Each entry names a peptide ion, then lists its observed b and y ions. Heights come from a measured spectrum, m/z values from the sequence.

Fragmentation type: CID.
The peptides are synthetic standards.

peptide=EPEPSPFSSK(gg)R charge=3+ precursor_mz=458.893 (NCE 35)
209.132 : 12 [y2++] / 227.103 : 2 [b2+] / 252.648 : 1 [y3++] / 296.164 : 9 [y4++] / 369.698 : 2 [y5++] / 418.225 : 15 [y6++] / 461.741 : 2 [y7++] / 504.289 : 2 [y3+]
510.267 : 100 [y8++] / 574.788 : 12 [y9++] / 591.321 : 2 [y4+]

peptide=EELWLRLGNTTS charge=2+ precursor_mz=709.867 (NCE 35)
259.092 : 12 [b2+] / 308.145 : 6 [y3+] / 372.177 : 13 [b3+] / 374.701 : 19 [y7++] / 414.224 : 1 [b6++] / 422.188 : 8 [y4+] / 470.766 : 1 [b7++] / 479.210 : 13 [y5+]
499.277 : 4 [b8++] / 524.283 : 18 [y9++] / 556.298 : 10 [b9++] / 558.256 : 25 [b4+] / 580.825 : 32 [y10++] / 592.294 : 58 [y6+] / 606.822 : 26 [b10++] / 645.346 : 14 [y11++]
657.346 : 88 [b11++] / 671.340 : 31 [b5+] / 748.395 : 100 [y7+] / 827.441 : 53 [b6+] / 861.479 : 95 [y8+] / 940.525 : 35 [b7+] / 997.547 : 32 [b8+] / 1047.558 : 44 [y9+]
1111.589 : 26 [b9+] / 1160.642 : 21 [y10+] / 1212.637 : 19 [b10+]

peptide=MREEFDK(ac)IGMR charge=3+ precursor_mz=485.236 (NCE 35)
175.119 : 2 [y1+] / 238.636 : 5 [y4++] / 288.149 : 3 [b2+] / 306.159 : 7 [y2+] / 323.689 : 5 [y5++] / 347.155 : 3 [b5++] / 363.181 : 100 [y3+] / 381.202 : 13 [y6++]
404.668 : 9 [b6++] / 417.191 : 3 [b3+] / 454.737 : 4 [y7++] / 476.265 : 55 [y4+] / 489.721 : 5 [b7++] / 546.234 : 76 [b4+] / 574.774 : 10 [b9++] / 583.779 : 1 [y9++]
640.294 : 4 [b10++] / 646.370 : 6 [y5+] / 661.830 : 2 [y10++] / 693.302 : 8 [b5+] / 761.397 : 3 [y6+] / 808.329 : 4 [b6+] / 978.435 : 10 [b7+]

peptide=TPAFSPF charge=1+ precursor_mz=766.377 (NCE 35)
263.139 : 17 [y2+] / 270.145 : 9 [b3+] / 350.171 : 11 [y3+] / 417.213 : 25 [b4+] / 504.245 : 100 [b5+] / 568.277 : 2 [y5+] / 601.298 : 5 [b6+] / 665.329 : 5 [y6+]

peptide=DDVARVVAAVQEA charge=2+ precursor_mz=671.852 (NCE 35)
219.098 : 2 [y2+] / 328.672 : 15 [b6++] / 330.130 : 9 [b3+] / 347.156 : 28 [y3+] / 401.167 : 1 [b4+] / 446.225 : 19 [y4+] / 449.243 : 3 [b9++] / 498.777 : 9 [b10++]
517.262 : 11 [y5+] / 556.825 : 6 [y11++] / 557.268 : 6 [b5+] / 562.807 : 7 [b11++] / 588.299 : 20 [y6+] / 614.338 : 2 [y12++] / 627.328 : 27 [b12++] / 656.336 : 4 [b6+]
687.367 : 2 [y7+] / 755.405 : 27 [b7+] / 786.436 : 2 [y8+] / 826.442 : 21 [b8+] / 897.479 : 38 [b9+] / 996.547 : 100 [b10+] / 1013.574 : 1 [y10+] / 1124.606 : 14 [b11+]